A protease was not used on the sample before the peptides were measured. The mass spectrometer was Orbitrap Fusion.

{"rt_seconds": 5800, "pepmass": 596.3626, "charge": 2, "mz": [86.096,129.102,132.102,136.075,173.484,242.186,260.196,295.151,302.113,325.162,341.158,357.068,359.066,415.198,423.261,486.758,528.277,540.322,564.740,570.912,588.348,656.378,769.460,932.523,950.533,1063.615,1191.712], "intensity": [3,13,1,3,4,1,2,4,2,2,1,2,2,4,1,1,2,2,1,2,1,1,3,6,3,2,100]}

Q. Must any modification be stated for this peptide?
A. None to report.

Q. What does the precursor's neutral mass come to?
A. 1190.711 Da = 2 × (m/z − 1.00728).

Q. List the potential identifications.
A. KLWDLLYKL, probability 0.99

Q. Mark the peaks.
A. Imm-L/I = 86.10 | y1 = 132.10 | Imm-Y = 136.08 | b2 = 242.19 | y2 = 260.20 | y3 = 423.26 | b5 = 656.38 | b6 = 769.46 | b7 = 932.52 | y7 = 950.53 | y8 = 1063.62 | precursor = 1191.71

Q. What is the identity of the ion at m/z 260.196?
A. For m/z 260.196, the assignment is y2: the last 2 residues (KL), charge 1+.

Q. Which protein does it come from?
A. Pecanex-like protein 3 (PCNX3, Q9H6A9), residues 1234 to 1242.

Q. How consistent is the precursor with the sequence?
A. Calc. m/z 596.3604, error +3.6 ppm.

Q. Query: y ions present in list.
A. y1, y2, y3, y7 and y8.